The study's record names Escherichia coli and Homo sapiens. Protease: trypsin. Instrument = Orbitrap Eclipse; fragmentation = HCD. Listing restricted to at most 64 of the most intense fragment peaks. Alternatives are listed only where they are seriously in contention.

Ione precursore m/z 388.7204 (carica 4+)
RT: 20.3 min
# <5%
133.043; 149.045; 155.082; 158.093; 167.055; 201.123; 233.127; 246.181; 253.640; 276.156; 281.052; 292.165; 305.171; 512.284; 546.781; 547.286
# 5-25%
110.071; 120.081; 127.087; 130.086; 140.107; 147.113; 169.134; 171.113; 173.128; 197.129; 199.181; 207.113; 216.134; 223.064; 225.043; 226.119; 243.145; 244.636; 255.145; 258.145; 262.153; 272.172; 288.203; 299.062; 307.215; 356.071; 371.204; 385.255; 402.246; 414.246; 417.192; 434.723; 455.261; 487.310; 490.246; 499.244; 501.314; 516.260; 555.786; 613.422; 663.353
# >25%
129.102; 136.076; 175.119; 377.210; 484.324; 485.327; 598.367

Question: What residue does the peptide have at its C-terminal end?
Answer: It is arginine (R).

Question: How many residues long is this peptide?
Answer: Its length is 13 residues.

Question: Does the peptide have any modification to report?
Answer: Yes. Reportable: deamidation on N7.

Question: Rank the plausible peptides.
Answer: IISKIEN[Deamidated]HEGVRR
Estimated confidence: firm, 99%

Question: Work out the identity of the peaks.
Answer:
175.119	y1
487.310	y4
377.210	y6²⁺
434.723	y7²⁺
499.244	y8²⁺
555.786	y9²⁺
663.353	y11²⁺
158.093	y1-NH3
546.781	y9-H2O²⁺
199.181	a2
110.071	imm H
547.286	y9-H2O²⁺ iso1

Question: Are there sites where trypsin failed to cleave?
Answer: missed=2; after K4 and R12.

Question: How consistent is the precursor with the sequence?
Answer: With a calculated m/z of 388.7205, the error comes to -0.3 ppm.